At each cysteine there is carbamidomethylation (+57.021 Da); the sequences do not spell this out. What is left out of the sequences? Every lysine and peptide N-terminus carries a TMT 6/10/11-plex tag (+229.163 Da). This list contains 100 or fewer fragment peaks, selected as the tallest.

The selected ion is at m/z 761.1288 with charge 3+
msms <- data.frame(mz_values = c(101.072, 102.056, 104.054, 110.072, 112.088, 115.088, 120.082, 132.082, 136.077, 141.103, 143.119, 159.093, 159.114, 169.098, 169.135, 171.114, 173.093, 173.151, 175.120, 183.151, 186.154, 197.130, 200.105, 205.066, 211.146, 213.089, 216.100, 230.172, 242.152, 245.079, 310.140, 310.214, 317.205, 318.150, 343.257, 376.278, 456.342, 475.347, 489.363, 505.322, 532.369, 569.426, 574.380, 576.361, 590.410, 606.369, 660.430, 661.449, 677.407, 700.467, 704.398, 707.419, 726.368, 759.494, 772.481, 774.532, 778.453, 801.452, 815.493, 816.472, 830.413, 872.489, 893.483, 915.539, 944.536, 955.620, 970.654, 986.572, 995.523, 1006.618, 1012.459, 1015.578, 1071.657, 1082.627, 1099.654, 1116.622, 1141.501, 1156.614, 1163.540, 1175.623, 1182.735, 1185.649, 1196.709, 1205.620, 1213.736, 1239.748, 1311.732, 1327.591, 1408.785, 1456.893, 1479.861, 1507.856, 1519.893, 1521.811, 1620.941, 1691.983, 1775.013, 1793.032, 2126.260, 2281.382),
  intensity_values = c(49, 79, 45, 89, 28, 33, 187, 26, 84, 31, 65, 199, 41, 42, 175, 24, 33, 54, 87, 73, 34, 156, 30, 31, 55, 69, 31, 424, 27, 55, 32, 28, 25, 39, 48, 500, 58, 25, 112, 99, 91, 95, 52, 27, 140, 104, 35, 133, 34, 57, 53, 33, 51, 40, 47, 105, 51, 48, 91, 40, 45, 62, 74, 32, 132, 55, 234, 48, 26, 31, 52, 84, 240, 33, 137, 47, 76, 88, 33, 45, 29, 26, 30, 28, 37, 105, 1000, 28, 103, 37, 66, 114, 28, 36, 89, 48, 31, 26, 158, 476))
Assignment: STFRPAPIPDPVLATIK
ID confidence: 99%
Mods: only the fixed ones
Formula: C101[13C]8H179N23[15N]2O27
Monoisotopic mass: 2280.3611 Da
Backbone bonds with an ion: 11 of 16
Source protein: Predicted thioesterase (ybgC, Q0K7W1)
Residues: 115-131
Protein's organism: Cupriavidus necator
Order not shown by the fragments: T2-P7
What each peak is:
- immonium R-NH3, 112.088
- immonium F, 120.082
- tag ion, 230.172
- internal PDP, 310.140
- internal PVL, 310.214
- b(1), 317.205
- y(1), 376.278
- y(2), 489.363
- y(3), 590.410
- y(4), 661.449
- b(4)-NH3, 704.398
- y(13)-NH3++, 772.481
- y(5), 774.532
- b(5)-NH3, 801.452
- b(6)-NH3, 872.489
- y(7), 970.654
- b(7), 986.572
- a(8), 1071.657
- b(8)-NH3, 1082.627
- b(8), 1099.654
- y(9), 1182.735
- b(9), 1196.709
- b(10), 1311.732
- b(11), 1408.785
- a(12), 1479.861
- b(12), 1507.856
- b(13), 1620.941
- b(14), 1691.983
- b(15)-H2O, 1775.013
- b(15), 1793.032
- precursor, 2281.382

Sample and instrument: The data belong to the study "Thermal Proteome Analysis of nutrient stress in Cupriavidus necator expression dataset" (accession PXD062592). Species sampled: Cupriavidus necator H16. Sample conditions: strain: H16; material: cells. Proteins were subjected to digestion with trypsin. Mass spectrometer used: Q Exactive. Charge deconvolution was applied to those fragments whose charge was readable.